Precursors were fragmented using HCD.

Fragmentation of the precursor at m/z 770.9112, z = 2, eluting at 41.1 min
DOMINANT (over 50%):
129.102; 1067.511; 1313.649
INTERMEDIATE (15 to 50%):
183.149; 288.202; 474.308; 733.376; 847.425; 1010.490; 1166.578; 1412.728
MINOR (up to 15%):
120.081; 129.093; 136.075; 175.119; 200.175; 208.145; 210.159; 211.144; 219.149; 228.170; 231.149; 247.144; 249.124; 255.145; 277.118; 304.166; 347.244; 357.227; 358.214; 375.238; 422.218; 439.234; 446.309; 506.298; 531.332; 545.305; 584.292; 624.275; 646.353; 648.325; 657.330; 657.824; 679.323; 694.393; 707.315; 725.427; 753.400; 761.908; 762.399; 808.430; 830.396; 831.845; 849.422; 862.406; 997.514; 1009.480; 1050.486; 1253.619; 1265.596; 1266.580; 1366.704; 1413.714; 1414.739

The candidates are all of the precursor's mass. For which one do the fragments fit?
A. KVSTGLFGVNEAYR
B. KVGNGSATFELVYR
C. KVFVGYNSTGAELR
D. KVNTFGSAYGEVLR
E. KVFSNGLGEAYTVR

C: KVFVGYNSTGAELR.

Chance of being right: 99%
Assignments: [(120.081, "F immonium"), (136.075, "Y immonium"), (175.119, "y1"), (200.175, "a2"), (210.159, "b2-H2O"), (211.144, "b2-NH3"), (219.149, "int VF-CO"), (228.170, "b2"), (247.144, "int VF"), (288.202, "y2"), (304.166, "int FVG"), (347.244, "a3"), (357.227, "b3-H2O"), (358.214, "b3-NH3"), (375.238, "b3"), (439.234, "b8-H2O 2+"), (446.309, "a4"), (474.308, "b4"), (531.332, "b5"), (545.305, "y5"), (646.353, "y6"), (648.325, "y12-H2O 2+"), (657.330, "y12 2+"), (694.393, "b6"), (733.376, "y7"), (761.908, "parent-H2O 2+"), (762.399, "parent-NH3 2+"), (808.430, "b7"), (830.396, "y8-NH3"), (847.425, "y8"), (1010.490, "y9"), (1050.486, "y10-NH3"), (1067.511, "y10"), (1166.578, "y11"), (1253.619, "b12"), (1313.649, "y12"), (1366.704, "b13"), (1412.728, "y13")]